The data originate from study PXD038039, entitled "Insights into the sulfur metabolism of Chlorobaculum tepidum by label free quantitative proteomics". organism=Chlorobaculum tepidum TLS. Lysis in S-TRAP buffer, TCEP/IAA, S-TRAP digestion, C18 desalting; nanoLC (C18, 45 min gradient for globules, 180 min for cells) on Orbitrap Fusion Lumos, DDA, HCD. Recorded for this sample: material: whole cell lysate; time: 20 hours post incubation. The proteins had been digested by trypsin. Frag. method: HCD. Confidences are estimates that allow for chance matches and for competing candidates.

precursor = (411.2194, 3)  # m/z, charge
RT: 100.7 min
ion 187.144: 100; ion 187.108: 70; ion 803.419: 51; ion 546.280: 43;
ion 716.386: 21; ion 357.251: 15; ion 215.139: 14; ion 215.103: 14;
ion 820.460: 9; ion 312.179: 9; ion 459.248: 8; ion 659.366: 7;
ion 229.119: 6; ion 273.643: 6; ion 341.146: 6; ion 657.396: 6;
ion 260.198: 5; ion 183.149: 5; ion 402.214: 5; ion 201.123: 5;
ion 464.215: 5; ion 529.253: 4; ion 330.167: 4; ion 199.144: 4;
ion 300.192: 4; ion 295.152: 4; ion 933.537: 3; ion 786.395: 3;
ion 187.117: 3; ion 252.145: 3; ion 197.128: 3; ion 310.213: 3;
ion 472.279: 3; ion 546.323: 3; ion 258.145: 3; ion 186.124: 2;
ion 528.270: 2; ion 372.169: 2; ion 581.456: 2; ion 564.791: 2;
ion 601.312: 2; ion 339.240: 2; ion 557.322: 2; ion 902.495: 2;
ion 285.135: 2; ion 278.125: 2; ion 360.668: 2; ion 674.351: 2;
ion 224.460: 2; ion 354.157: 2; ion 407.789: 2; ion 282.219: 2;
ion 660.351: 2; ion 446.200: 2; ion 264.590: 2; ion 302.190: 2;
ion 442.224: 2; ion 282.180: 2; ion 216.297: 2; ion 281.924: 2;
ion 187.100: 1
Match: TLDVSGISFHR - 99%
Monoisotopic mass: 1230.6357 Da; Matched intensity: 77%; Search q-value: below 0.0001; From protein: Enoyl-[acyl-carrier-protein] reductase [NADH] (fabI, Q8KFH6); Neutral mass: 1230.636 Da; Residues whose order the peaks leave open: T1-L2, H10-R11
Fragment matches:
ion 187.144: 100 a2; ion 187.108: 70 int. VS; ion 803.419: 51 y7; ion 546.280: 43 y4;
ion 716.386: 21 y6; ion 357.251: 15 ?; ion 215.139: 14 b2; ion 215.103: 14 int. DV;
ion 820.460: 9 ?; ion 312.179: 9 y2; ion 459.248: 8 y3; ion 659.366: 7 y5;
ion 229.119: 6 int. LD; ion 273.643: 6 y4++; ion 341.146: 6 ?; ion 657.396: 6 ?;
ion 260.198: 5 ?; ion 183.149: 5 ?; ion 402.214: 5 y7++; ion 201.123: 5 int. IS;
ion 464.215: 5 ?; ion 529.253: 4 y4-NH3; ion 330.167: 4 b3; ion 199.144: 4 ?;
ion 300.192: 4 ?; ion 295.152: 4 y2-NH3; ion 933.537: 3 ?; ion 786.395: 3 y7-NH3;
ion 187.117: 3 ?; ion 252.145: 3 ?; ion 197.128: 3 b2-H2O; ion 310.213: 3 ?;
ion 472.279: 3 ?; ion 546.323: 3 ?; ion 258.145: 3 int. SGI; ion 186.124: 2 ?;
ion 528.270: 2 y4-H2O; ion 372.169: 2 int. SFH; ion 581.456: 2 ?; ion 564.791: 2 ?;
ion 601.312: 2 ?; ion 339.240: 2 ?; ion 557.322: 2 ?; ion 902.495: 2 y8;
ion 285.135: 2 int. FH; ion 278.125: 2 ?; ion 360.668: 2 ?; ion 674.351: 2 ?;
ion 224.460: 2 ?; ion 354.157: 2 int. SFH-H2O; ion 407.789: 2 ?; ion 282.219: 2 ?;
ion 660.351: 2 ?; ion 446.200: 2 ?; ion 264.590: 2 ?; ion 302.190: 2 ?;
ion 442.224: 2 y3-NH3; ion 282.180: 2 ?; ion 216.297: 2 ?; ion 281.924: 2 ?;
ion 187.100: 1 ?